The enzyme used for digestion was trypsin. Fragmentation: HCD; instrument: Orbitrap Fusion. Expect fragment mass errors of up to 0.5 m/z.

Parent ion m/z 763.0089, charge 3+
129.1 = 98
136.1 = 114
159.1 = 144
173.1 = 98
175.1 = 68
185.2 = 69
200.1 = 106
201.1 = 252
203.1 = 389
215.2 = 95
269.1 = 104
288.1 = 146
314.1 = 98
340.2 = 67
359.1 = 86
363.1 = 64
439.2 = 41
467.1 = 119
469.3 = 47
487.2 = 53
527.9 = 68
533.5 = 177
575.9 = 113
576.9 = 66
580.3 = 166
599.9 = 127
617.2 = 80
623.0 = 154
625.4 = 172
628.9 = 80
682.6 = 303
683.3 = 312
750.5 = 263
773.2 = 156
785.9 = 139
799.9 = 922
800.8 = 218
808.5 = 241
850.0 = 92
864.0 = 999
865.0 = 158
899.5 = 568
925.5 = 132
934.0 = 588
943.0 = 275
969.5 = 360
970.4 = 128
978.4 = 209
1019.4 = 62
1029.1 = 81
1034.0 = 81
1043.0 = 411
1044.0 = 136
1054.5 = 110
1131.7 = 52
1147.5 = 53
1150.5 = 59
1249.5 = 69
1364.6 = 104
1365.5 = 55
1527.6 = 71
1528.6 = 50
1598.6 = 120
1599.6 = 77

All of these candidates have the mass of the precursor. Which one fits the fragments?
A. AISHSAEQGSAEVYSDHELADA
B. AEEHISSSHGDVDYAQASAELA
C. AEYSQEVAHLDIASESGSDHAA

The peptide is AEEHISSSHGDVDYAQASAELA (B). Series b and y, matched ions: 1 for A, 19 for B and 4 for C.

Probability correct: 0.99
Peak identities:
- immonium Y, 136.1
- a2+, 173.1
- y2-H2O+, 185.2
- b2+, 201.1
- y2+, 203.1
- y3-H2O+, 314.1
- a4+, 439.2
- b4+, 467.1
- b11++, 575.9
- b5+, 580.3
- b17+++, 599.9
- b12++, 625.4
- b13++, 683.3
- b15++, 799.9
- b16++, 864.0
- b17++, 899.5
- b18-H2O++, 934.0
- b18++, 943.0
- b19-H2O++, 969.5
- b9+ or b19++, 978.4
- b20-H2O++, 1034.0
- b20++, 1043.0
- b11+, 1150.5
- b12+, 1249.5
- b13+, 1364.6
- b13+ isotope, 1365.5
- b14+, 1527.6
- b14+ isotope, 1528.6
- b15+, 1598.6
- b15+ isotope, 1599.6